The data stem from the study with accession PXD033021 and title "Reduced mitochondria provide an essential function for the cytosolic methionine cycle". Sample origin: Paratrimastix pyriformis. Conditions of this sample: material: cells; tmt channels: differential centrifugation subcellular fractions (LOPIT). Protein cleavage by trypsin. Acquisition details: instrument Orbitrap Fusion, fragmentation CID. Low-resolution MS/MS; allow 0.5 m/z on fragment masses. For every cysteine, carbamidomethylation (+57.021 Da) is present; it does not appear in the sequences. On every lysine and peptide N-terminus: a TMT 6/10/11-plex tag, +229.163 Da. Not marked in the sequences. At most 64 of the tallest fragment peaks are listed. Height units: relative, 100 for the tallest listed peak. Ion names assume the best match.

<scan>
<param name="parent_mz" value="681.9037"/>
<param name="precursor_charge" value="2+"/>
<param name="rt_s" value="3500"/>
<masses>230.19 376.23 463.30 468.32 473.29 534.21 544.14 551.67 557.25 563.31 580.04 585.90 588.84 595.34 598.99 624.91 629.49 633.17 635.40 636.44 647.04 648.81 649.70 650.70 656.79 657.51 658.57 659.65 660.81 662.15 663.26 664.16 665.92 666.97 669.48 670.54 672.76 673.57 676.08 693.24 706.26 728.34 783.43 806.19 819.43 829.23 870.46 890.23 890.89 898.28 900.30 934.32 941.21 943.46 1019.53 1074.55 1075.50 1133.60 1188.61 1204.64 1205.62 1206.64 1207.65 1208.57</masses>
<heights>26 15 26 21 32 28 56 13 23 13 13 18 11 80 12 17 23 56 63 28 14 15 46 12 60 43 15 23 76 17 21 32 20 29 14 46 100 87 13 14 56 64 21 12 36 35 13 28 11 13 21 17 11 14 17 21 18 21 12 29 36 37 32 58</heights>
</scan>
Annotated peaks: y1 = 376.23 | y2 = 463.30 | y3 = 534.21 | y4 = 635.40 | y5 = 706.26 | y6 = 819.43 | y7 = 890.23 | y8 = 1019.53 | b2 = 473.29 | b3 = 544.14 | b4 = 657.51 | b5 = 728.34 | b6 = 829.23 | b7 = 900.30 | precursor-H2O²⁺ = 672.76 | y4 13C = 636.44 | b4 13C = 658.57
Possible sequences: {"NEALATASK": 0.99}
Modified residues: only the fixed ones
Chemical formula: C53[13C]8H105N13[15N]2O19
Calculated monoisotopic mass: 1361.7920 Da
Precursor mass error: +0.6 ppm
Intensity explained: 35%
Backbone bonds with an ion: 8 of 8
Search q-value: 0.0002
From protein: Peptidase M16C associated domain-containing protein (PAPYR_8697, A0ABQ8UEQ7)
Measured neutral mass: 1361.793 Da